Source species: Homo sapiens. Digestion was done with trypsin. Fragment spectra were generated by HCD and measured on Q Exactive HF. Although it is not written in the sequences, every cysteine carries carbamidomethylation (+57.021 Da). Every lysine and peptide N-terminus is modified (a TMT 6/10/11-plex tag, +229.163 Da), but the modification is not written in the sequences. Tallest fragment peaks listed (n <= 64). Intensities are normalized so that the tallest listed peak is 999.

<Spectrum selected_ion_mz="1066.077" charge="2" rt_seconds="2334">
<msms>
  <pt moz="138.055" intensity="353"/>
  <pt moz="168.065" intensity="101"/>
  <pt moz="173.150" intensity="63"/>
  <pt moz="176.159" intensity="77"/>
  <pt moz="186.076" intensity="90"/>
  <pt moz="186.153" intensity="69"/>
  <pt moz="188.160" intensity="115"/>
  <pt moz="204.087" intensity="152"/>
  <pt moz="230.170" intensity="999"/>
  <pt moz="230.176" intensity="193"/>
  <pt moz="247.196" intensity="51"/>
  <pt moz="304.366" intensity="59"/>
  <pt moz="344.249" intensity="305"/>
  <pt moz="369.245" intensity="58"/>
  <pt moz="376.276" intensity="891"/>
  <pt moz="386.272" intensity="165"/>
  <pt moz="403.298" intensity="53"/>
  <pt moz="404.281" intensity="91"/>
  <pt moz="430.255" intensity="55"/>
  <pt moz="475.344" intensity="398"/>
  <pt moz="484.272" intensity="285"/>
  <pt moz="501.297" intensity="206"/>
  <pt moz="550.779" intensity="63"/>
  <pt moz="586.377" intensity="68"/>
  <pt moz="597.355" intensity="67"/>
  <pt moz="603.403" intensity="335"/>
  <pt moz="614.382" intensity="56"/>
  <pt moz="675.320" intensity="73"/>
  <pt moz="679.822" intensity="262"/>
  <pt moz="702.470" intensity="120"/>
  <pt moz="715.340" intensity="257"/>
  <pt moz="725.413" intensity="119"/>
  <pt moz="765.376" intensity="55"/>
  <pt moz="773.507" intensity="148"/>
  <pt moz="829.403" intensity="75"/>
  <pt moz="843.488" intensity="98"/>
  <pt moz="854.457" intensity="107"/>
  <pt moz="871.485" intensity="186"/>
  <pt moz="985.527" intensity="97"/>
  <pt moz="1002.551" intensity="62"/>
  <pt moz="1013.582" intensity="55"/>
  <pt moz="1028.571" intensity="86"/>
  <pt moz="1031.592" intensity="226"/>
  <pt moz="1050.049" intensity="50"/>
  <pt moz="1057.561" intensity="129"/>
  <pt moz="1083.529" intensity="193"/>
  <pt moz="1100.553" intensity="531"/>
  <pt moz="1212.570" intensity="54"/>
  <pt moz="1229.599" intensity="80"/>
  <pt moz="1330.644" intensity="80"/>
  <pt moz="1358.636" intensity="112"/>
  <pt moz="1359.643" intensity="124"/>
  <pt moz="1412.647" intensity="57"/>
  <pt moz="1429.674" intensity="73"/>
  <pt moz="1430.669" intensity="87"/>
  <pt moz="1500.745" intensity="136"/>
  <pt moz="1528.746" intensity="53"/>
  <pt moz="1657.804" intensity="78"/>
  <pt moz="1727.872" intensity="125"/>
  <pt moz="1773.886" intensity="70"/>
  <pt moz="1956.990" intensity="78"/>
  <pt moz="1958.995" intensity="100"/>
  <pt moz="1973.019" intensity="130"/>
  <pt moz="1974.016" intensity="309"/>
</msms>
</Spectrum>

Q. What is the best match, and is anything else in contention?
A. {"RDIQENDEEAVQVK": 0.99}

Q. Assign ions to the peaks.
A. 230.170 is whole tag | 376.276 is y1 | 386.272 is b1 | 475.344 is y2 | 484.272 is b2-17 | 501.297 is b2 | 550.779 is b7^2 | 597.355 is b3-17 | 603.403 is y3 | 614.382 is b3 | 679.822 is b9^2 | 702.470 is y4 | 715.340 is b10^2 | 725.413 is b4-17 | 773.507 is y5 | 843.488 is a5 | 854.457 is b5-17 | 871.485 is b5 | 985.527 is b6 | 1013.582 is y7-18 | 1031.592 is y7 | 1057.561 is precursor-17^2 | 1083.529 is b7-17 | 1100.553 is b7 | 1212.570 is b8-17 | 1229.599 is b8 | 1330.644 is a9 | 1358.636 is b9 | 1359.643 is b9 iso1 | 1412.647 is b10-17 | 1429.674 is b10 | 1430.669 is b10 iso1 | 1500.745 is y11-17 | 1528.746 is b11 | 1727.872 is y13-18